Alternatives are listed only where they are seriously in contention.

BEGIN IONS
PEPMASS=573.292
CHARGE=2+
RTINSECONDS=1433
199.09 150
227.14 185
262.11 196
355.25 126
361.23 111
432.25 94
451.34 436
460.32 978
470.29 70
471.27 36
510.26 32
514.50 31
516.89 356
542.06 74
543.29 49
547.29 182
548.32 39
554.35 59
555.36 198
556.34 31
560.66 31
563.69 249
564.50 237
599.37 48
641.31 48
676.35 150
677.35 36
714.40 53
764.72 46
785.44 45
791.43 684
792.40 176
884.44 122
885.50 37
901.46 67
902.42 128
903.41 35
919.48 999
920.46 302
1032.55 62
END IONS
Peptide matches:
  ILQDEDAVSR [confident, 99%]
Elemental formula: C47H80N14O19; Calculated monoisotopic mass: 1144.5724 Da; Bonds covered: 8 of 9; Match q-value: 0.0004; Precursor neutral mass: 1144.569 Da
Peak labels: 262.11 y2, 361.23 y3, 432.25 y4, 547.29 y5, 676.35 y6, 791.43 y7, 919.48 y8, 460.32 y8(2+), 1032.55 y9, 516.89 y9(2+), 227.14 b2, 355.25 b3, 470.29 b4, 599.37 b5, 714.40 b6, 785.44 b7, 884.44 b8, 901.46 y8-H2O, 902.42 y8-NH3, 451.34 y8-H2O(2+), 199.09 a2, 548.32 y5 iso1, 677.35 y6 iso1, 792.40 y7 iso1, 885.50 b8 iso1, 903.41 y8-NH3 iso1, 920.46 y8 iso1

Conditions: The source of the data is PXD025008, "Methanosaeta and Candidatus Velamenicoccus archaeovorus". Conditions of this sample: run type: fraction series; organism: Methanosaeta and Candidatus Velamenicoccus archaeovorus (enrichment culture); material: cells; medium: methanogenic medium with limonene as carbon source; fraction: gel slice 10. Proteolytic enzyme: trypsin. Instrument and fragmentation method: LTQ Orbitrap Velos, CID. MS2 resolution: low (0.5 m/z tolerance).